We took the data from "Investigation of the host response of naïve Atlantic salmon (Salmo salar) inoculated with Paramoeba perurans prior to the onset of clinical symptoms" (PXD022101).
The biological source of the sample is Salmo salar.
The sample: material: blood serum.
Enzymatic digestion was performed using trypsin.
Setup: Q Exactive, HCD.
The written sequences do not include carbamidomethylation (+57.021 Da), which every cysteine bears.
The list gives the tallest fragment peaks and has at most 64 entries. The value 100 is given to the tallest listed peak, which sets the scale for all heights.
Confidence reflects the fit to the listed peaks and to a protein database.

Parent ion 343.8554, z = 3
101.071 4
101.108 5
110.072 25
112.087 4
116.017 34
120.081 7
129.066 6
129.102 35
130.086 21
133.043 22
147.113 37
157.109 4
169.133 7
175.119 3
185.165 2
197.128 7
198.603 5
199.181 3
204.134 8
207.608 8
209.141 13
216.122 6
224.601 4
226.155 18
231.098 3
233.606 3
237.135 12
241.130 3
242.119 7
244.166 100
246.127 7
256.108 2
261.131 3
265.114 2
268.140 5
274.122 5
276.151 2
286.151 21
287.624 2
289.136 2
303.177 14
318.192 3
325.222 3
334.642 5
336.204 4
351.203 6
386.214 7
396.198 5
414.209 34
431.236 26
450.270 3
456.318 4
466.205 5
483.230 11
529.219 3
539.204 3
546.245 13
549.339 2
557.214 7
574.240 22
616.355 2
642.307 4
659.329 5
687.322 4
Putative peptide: REQCIVPK, probability 0.99
PTMs: only the fixed ones | Error: +0.7 ppm | Explained intensity: 63% | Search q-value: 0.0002 | Order taken from the database: R1-E2
Identified fragments: {"101.07": "immonium Q", "101.11": "immonium K", "112.09": "immonium R-NH3", "129.10": "y1-H2O", "130.09": "y1-NH3", "133.04": "immonium C(cam)", "147.11": "y1", "169.13": "internal VP-CO", "197.13": "internal VP", "198.60": "b3-H2O(2+)", "207.61": "b3(2+)", "226.16": "y2-H2O", "244.17": "y2", "246.13": "internal CI-CO", "268.14": "b2-H2O", "274.12": "internal CI", "286.15": "b2", "287.62": "b4(2+)", "325.22": "y3-H2O", "386.21": "a3", "396.20": "b3-H2O", "414.21": "b3", "456.32": "y4", "546.25": "a4", "557.21": "b4-NH3", "574.24": "b4", "616.36": "y5", "659.33": "a5", "687.32": "b5"}